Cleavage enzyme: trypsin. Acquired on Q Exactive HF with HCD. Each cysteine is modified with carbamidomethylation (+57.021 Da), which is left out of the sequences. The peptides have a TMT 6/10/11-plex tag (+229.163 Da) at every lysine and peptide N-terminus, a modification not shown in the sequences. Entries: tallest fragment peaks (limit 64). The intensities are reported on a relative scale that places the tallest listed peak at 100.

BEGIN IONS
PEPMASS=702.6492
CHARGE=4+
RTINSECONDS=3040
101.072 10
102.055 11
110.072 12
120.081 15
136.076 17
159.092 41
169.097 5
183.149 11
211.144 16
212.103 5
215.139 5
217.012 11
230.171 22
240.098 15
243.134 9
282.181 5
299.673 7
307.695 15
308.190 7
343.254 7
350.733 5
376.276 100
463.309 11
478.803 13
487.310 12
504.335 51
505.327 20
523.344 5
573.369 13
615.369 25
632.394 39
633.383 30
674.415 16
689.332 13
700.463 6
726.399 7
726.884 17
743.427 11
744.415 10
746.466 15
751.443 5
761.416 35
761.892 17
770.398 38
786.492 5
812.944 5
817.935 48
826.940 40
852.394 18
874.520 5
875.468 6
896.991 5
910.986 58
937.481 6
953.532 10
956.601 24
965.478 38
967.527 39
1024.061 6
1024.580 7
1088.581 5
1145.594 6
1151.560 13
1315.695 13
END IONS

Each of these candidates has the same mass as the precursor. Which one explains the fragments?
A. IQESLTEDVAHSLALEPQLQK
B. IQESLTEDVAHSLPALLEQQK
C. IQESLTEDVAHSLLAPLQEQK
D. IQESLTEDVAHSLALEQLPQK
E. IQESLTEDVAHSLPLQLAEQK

IQESLTEDVAHSLPALLEQQK (B). b and y ion matches: 8 for A, 15 for B, 12 for C, 8 for D and 10 for E.

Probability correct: 0.99
Fragment assignments:
376.276 y1
910.986 b15^2
504.335 y2
817.935 b13-H2O^2
826.940 b13^2
967.527 b16^2
632.394 y3
770.398 b12^2
615.369 y3-NH3
230.171 whole tag
726.884 b11^2
211.144 internal LP
1315.695 b10
487.310 y2-NH3
110.072 H immonium
183.149 internal LP-CO
102.055 E immonium
743.427 y4-H2O
101.072 Q immonium
744.415 y4-NH3
243.134 internal LE
308.190 y3-NH3^2
343.254 b1
1024.061 b17^2
875.468 b14^2
1145.594 b8
874.520 y5
282.181 internal LPA
1088.581 b18^2
169.097 internal PA
215.139 internal LT